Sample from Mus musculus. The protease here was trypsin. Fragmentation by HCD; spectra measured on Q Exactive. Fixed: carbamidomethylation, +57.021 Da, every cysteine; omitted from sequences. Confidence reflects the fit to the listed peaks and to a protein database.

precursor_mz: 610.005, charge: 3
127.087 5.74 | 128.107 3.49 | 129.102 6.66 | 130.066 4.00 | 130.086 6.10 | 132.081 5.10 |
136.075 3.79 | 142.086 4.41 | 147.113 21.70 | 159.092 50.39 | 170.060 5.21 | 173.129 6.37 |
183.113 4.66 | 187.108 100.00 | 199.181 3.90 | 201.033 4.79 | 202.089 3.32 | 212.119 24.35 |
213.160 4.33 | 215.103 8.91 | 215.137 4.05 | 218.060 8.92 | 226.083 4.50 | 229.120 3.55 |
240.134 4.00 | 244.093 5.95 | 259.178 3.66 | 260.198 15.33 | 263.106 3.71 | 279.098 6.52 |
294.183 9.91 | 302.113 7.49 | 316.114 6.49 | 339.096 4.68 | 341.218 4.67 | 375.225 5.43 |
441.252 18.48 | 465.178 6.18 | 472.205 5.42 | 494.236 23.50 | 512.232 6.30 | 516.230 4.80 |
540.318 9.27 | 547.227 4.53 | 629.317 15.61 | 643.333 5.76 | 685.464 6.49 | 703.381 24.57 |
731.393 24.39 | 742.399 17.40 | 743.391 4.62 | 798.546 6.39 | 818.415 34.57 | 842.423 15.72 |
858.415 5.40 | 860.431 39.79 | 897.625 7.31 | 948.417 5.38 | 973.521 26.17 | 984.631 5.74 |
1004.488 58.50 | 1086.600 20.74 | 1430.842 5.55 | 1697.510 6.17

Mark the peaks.
| m/z | ion |
|---|---|
| 147.11 | y1 |
| 260.20 | y2 |
| 375.23 | y3 |
| 731.39 | y6 |
| 860.43 | y7 |
| 973.52 | y8 |
| 1086.60 | y9 |
| 516.23 | b5 |
| 629.32 | b6 |
| 742.40 | b7 |
| 129.10 | y1-H2O |
| 130.09 | y1-NH3 |
| 842.42 | y7-H2O |
| 183.11 | b2-H2O |
| 173.13 | a2 |
| 316.11 | internal AED |
| 472.21 | internal NELD |

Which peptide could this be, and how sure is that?
VTAEDLILIENELDIK
Conf.: secure

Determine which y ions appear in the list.
y1, y2, y3, y6, y7, y8 and y9.

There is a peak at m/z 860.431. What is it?
m/z 860.431 is labelled y7, which refers to the last 7 residues (ENELDIK), charge 1+.

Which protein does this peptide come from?
Large ribosomal subunit protein bL21m (Mrpl21, Q9D1N9), residues 112 to 127.

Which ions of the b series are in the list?
b5, b6 and b7.